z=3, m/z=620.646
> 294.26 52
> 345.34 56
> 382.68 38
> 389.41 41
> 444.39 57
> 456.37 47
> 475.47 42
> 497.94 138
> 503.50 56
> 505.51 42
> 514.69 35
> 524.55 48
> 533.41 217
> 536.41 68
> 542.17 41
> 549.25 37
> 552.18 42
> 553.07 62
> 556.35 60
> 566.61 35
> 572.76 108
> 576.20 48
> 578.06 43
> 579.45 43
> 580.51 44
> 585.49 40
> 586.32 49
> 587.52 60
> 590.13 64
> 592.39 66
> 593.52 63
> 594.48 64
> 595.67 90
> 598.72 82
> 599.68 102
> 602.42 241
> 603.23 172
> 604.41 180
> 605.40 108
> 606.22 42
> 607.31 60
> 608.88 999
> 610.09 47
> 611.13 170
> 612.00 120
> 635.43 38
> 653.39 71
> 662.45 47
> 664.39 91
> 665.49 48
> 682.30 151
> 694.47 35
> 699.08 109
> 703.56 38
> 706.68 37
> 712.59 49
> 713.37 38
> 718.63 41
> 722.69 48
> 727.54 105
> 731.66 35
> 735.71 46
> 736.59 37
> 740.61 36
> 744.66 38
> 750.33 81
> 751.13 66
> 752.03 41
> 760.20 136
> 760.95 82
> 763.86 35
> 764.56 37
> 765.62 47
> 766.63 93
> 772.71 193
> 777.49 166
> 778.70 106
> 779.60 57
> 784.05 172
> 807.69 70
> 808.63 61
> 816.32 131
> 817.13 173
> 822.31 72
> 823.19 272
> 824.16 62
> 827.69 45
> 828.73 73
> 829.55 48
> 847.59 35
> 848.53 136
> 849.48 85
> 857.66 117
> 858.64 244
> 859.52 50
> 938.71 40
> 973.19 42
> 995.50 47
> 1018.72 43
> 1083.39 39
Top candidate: M[Oxidation]SATFVGNSTAIQELFK
Confidence: good, 90%
Matched intensity: 22%
Cleavages seen: 7 of 16
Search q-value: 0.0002
Measured neutral mass: 1858.916 Da
Order not shown by the fragments: M1-V6, G7-T10, E14-L15
Fragment matches: y2 at 294.26; b10-H2O 2+ at 497.94; b11-H2O 2+ at 533.41; y4 at 536.41; b12 2+ at 598.72; y11 2+ at 604.41; b6 at 653.39; y5 at 664.39; y5 13C at 665.49; a7 at 682.30; y13 2+ or b14 2+ at 727.54; y6 at 777.49; b15 2+ at 784.05; y7 at 848.53; y7 13C at 849.48; b16 2+ at 857.66; b11 at 1083.39

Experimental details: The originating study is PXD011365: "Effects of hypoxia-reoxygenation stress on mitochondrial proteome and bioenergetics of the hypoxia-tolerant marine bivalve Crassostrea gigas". Taxon: Magallana gigas. Recorded for this sample: material: gill mitochondria; extract: phosphoprotein-enriched mitochondrial proteins. Proteins were cut into peptides with trypsin. Fragmentation was done with CID. The fragment scans are low resolution (about ±0.5 m/z).